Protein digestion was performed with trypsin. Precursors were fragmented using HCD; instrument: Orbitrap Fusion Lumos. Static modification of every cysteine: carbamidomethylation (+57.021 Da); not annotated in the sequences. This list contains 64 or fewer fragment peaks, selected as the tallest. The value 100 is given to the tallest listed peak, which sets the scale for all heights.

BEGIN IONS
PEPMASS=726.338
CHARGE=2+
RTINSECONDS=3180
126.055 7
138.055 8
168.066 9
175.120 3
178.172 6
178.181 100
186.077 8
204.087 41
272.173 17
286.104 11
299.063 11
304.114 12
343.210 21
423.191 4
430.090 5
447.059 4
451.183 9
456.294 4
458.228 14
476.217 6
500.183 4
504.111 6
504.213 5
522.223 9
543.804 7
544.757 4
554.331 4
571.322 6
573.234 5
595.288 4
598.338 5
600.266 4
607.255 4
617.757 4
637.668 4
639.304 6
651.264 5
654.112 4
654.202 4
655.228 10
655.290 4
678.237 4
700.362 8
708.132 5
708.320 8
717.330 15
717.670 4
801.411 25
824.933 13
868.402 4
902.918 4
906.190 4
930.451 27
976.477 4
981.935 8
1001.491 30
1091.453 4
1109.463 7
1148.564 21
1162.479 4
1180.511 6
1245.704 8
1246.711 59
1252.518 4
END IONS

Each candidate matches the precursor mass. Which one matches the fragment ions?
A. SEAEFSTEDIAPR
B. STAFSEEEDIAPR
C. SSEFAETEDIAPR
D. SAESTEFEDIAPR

C fits best. Series b and y, matched ions: 10 for A, 8 for B, 17 for C and 9 for D.

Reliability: 99%
Fragment assignments:
y_1 175.120
y_2 272.173
y_3 343.210
y_4 456.294
y_5 571.322
y_6 700.362
y_7 801.411
y_8 930.451
y_9 1001.491
y_10 1148.564
y_11^2+ 639.304
b_3 304.114
b_4 451.183
b_5 522.223
b_6 651.264
b_10 1109.463
b_11 1180.511
b_3-H2O 286.104
b_5-H2O 504.213
b_10-H2O 1091.453
a_4 423.191
parent-H2O^2+ 717.330